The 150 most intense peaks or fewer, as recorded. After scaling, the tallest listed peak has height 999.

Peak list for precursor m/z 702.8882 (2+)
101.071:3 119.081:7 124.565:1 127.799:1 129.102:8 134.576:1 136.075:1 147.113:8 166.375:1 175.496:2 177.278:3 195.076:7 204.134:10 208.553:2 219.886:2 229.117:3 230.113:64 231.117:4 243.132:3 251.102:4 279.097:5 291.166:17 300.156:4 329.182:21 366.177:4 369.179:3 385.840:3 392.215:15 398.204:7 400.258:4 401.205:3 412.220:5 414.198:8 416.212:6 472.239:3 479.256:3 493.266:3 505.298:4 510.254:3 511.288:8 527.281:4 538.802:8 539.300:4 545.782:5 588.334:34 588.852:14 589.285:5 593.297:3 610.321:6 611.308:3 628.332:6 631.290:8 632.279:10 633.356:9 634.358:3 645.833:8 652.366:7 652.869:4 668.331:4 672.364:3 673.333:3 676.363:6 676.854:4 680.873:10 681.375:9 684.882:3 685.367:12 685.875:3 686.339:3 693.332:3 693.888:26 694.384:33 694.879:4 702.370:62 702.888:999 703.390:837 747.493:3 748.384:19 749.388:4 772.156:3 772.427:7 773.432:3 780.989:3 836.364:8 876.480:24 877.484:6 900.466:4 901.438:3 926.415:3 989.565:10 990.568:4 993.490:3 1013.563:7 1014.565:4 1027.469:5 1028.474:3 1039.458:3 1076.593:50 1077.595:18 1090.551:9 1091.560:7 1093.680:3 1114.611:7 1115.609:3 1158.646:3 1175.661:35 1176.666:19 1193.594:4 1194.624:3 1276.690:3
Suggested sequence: TQVSLKDQITSGK
Confidence in the match: 99%
Formula: C59H105N17O22
Calculated monoisotopic mass: 1403.7620 Da
Mass error: -0.1 ppm
Matched intensity: 87%
Bond coverage: 12 of 12
Order not fixed by the main ion series: none
Marked peaks: {"101.07": "Q immonium", "129.10": "y1-H2O", "147.11": "y1", "204.13": "y2", "230.11": "b2", "231.12": "b2 13C", "291.17": "y3", "329.18": "b3", "392.22": "y4", "398.20": "b4-H2O", "416.21": "b4", "505.30": "y5", "511.29": "b5-H2O", "538.80": "y10^2", "539.30": "y10^2 13C", "588.33": "y11^2", "633.36": "y6", "634.36": "y6 13C", "652.37": "y12^2", "652.87": "y12^2 13C", "693.89": "prec-H2O^2", "694.38": "prec-H2O^2 13C", "694.88": "prec-H2O^2 13C2", "702.89": "prec^2", "703.39": "prec^2 13C", "748.38": "y7", "749.39": "y7 13C", "772.43": "b7", "773.43": "b7 13C", "876.48": "y8", "877.48": "y8 13C", "989.57": "y9", "990.57": "y9 13C", "1013.56": "b9", "1014.57": "b9 13C", "1076.59": "y10", "1077.60": "y10 13C", "1114.61": "b10", "1115.61": "b10 13C", "1158.65": "y11-NH3", "1175.66": "y11", "1176.67": "y11 13C"}

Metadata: Conditions of this sample: run type: standard. The fragmentation method was HCD. The peptides are synthetic standards.